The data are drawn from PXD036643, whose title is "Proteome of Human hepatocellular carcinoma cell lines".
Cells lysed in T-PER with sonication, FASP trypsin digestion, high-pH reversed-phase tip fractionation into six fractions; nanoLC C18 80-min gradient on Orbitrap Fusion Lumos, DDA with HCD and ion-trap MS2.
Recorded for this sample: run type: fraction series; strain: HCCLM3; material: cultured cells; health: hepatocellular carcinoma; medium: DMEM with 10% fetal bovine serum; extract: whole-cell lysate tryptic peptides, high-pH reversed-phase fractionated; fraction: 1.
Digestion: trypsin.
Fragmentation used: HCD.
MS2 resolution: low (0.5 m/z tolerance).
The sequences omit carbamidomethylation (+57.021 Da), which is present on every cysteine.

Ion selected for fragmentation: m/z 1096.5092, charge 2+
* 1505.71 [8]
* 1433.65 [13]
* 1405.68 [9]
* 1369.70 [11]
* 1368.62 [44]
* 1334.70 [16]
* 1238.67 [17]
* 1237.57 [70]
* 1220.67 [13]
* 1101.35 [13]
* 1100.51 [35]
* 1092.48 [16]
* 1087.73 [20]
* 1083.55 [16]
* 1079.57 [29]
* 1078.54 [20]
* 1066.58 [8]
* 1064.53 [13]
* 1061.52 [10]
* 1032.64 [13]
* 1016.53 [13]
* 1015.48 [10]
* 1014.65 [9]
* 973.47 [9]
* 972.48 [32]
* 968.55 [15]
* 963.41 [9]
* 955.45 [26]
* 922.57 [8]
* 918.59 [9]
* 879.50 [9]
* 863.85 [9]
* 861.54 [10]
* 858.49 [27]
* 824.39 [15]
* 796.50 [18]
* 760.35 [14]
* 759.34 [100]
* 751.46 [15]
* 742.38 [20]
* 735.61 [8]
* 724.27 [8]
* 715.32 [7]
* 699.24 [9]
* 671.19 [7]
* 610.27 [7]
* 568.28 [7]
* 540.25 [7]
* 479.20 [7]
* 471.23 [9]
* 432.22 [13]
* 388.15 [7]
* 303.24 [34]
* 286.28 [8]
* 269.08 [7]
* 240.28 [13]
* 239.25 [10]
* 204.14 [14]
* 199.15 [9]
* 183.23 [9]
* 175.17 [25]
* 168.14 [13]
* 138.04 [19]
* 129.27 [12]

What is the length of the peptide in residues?
A total of 18 residues.

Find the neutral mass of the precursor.
2191.004 Da, obtained as 2 × (m/z − 1.00728).

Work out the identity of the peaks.
ion	m/z
y1	175.17
b2-H2O	239.25
b2-NH3	240.28
y2	303.24
y3	432.22
b4	471.23
b5-H2O	540.25
y10-H2O^2	610.27
y6-NH3	742.38
y6	759.34
y6 iso1	760.35
a7	796.50
b7	824.39
y7	858.49
y14^2	861.54
b8	955.45
y16^2	968.55
y8	972.48
y8 iso1	973.47
y17^2	1032.64
a9	1064.53
y9-NH3	1083.55
prec-H2O^2	1087.73
b9	1092.48
y9	1100.51
y9 iso1	1101.35
y10	1237.57
y10 iso1	1238.67
b11	1334.70
y11	1368.62
y11 iso1	1369.70
a12	1405.68
b12	1433.65
y12	1505.71

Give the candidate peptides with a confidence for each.
1. KQVDSEHMHQNVPTEEQR (confident, 99%)

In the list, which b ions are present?
b4, b7, b8, b9, b11 and b12.

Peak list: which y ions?
y1, y2, y3, y6, y7, y8, y9, y10, y11, y12, y14, y16 and y17.

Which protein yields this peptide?
Transcriptional regulator ATRX (ATRX, P46100), residues 467 to 484.